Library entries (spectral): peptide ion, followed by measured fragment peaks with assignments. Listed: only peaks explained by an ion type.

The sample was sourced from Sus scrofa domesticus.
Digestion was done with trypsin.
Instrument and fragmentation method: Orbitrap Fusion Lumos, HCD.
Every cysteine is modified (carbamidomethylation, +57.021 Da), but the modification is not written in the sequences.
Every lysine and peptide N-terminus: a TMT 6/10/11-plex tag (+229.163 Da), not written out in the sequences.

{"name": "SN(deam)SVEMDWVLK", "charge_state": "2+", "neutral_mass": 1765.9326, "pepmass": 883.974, "mz": [159.091, 230.170, 317.202, 376.275, 432.229, 489.359, 519.260, 747.370, 774.504, 993.435, 1179.512], "intensity": [8, 100, 10, 31, 36, 13, 5, 5, 5, 17, 4], "ann": ["imm W", "cleaved tag", "b1", "y1", "b2", "y2", "b3", "b5", "y4", "b7", "b8"]}
Confidence in the match: very high